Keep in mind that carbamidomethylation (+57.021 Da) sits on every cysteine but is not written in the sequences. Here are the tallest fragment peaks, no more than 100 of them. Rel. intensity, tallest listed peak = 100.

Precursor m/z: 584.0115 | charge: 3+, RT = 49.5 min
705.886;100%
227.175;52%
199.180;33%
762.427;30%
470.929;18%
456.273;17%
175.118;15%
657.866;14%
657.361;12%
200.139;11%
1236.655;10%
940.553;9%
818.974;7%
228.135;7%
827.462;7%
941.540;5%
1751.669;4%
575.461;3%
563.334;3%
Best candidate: ILLPSSLDIGRPVVDR
Estimated confidence: probable, 90%
Mods: none | Intensity explained: 84% | Bond coverage: 6 of 15 | Protein: Sop-2-related protein 1 (sor-1, P34619) | Protein positions: 920-935 | Species: Caenorhabditis elegans | Order not fixed by the main ion series: S5-D8, I9-D15
Fragment matches: 175.118 = y1 +R, 456.273 = y8²⁺, 657.361 = y12²⁺, 705.886 = y13²⁺ +P, 470.929 = y13³⁺, 762.427 = y14²⁺ +L, 818.974 = y15²⁺ +L, 227.175 = b2 +IL, 199.180 = a2, 657.866 = y12²⁺ iso1

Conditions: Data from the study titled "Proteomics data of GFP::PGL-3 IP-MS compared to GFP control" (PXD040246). This one is from Caenorhabditis elegans. Conditions of this sample: material: embryos; treatment: heat stress (26 °C); extract: GFP-Trap immunoprecipitation. The protease here was trypsin. Mass spectrometer: Orbitrap Exploris 480. Fragmentation method: HCD.